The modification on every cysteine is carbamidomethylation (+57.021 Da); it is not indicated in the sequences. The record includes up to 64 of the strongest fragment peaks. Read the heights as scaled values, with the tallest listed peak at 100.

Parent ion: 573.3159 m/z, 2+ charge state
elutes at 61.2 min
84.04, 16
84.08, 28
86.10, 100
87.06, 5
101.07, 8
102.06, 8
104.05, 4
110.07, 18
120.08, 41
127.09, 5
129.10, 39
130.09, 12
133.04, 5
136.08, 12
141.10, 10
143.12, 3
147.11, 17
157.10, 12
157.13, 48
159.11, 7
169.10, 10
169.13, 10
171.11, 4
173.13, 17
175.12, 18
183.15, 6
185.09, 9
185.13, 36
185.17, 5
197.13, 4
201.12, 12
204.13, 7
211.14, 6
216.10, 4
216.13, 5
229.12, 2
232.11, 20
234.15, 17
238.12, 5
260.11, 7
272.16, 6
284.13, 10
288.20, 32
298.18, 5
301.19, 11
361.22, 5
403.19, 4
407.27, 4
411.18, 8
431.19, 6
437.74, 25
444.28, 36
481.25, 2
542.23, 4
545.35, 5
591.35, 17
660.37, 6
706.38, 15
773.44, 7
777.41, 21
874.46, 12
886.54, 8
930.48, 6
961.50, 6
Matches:
1) ALSPADFPLSK (0.99)
Modified residues: none; Formula: C53H84N12O16; Precursor error: +3.9 ppm; Matched intensity: 68%; Backbone bonds with an ion: 8 of 10; Protein match: FHA domain-containing protein (DPMN_065973, A0A9D3YWY0); Residues: 1225-1235; Taxon: Dreissena polymorpha; Observed mass: 1144.617 Da; Residues the ladder does not order: A1-L2, P8-L9
Marked peaks:
* 84.08 = immonium K-NH3
* 86.10 = immonium L/I
* 120.08 = immonium F
* 129.10 = y1-H2O
* 130.09 = y1-NH3
* 141.10 = internal PA-CO
* 147.11 = y1
* 157.10 = internal SP-CO
* 157.13 = a2
* 169.10 = internal PA
* 173.13 = internal LS-CO
* 183.15 = internal PL-CO
* 185.09 = internal SP
* 185.13 = b2
* 201.12 = internal LS
* 211.14 = internal PL
* 216.13 = y2-H2O
* 234.15 = y2
* 272.16 = b3
* 284.13 = internal PAD
* 298.18 = internal LSP
* 431.19 = internal PADF
* 437.74 = y8²⁺
* 444.28 = y4
* 481.25 = y9²⁺
* 591.35 = y5
* 706.38 = y6
* 777.41 = y7
* 874.46 = y8
* 961.50 = y9

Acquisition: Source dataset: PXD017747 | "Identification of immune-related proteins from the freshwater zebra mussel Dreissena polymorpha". The sample was obtained from Dreissena polymorpha. The sample was digested using trypsin. Instrument = Q Exactive HF.